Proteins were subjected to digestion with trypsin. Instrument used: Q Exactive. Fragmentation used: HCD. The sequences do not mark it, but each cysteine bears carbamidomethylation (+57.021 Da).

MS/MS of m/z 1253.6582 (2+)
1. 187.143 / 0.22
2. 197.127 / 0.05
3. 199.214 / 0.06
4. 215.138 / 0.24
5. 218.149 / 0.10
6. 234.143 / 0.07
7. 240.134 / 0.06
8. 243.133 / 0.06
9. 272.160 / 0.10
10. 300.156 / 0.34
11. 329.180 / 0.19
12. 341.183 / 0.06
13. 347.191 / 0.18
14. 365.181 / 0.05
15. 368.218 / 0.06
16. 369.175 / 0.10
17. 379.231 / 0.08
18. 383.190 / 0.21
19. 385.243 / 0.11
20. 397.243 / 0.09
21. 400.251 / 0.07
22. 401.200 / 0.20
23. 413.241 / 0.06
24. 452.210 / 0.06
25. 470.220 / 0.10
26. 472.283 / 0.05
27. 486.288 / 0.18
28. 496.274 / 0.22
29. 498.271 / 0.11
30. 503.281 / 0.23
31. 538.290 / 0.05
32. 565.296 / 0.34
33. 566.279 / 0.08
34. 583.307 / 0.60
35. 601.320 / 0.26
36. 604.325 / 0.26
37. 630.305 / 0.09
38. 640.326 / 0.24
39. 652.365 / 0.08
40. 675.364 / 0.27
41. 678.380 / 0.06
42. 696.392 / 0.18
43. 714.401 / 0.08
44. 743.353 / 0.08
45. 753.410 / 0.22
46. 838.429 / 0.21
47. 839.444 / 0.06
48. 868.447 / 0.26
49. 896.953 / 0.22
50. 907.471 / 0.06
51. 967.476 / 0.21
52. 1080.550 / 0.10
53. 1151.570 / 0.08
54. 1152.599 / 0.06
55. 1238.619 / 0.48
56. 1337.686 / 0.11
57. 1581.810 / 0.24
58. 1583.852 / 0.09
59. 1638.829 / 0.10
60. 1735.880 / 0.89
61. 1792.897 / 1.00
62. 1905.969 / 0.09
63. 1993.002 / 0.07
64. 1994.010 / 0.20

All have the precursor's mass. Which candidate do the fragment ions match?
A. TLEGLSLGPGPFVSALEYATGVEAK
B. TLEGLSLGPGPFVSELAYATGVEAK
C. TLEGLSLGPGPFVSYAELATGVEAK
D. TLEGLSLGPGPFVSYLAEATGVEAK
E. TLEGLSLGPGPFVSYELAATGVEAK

It is A, TLEGLSLGPGPFVSALEYATGVEAK.

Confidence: 0.99
Peak identities: 187.143 -> a2, 197.127 -> b2-18, 215.138 -> b2, 218.149 -> y2, 243.133 -> internal-LE, 272.160 -> internal-SAL, 300.156 -> internal-LEG, 329.180 -> y3-18, 347.191 -> y3, 383.190 -> b4-18, 401.200 -> b4, 496.274 -> b5-18, 498.271 -> internal-PGPFV, 503.281 -> y5, 583.307 -> b6-18, 601.320 -> b6, 604.325 -> y6, 675.364 -> y7, 696.392 -> b7-18, 714.401 -> b7, 753.410 -> b8-18, 838.429 -> y8, 868.447 -> y17^2+, 896.953 -> y18^2+, 967.476 -> y9, 1080.550 -> y10, 1238.619 -> y12, 1337.686 -> y13, 1581.810 -> y15, 1638.829 -> y16, 1735.880 -> y17, 1792.897 -> y18, 1905.969 -> y19, 1993.002 -> y20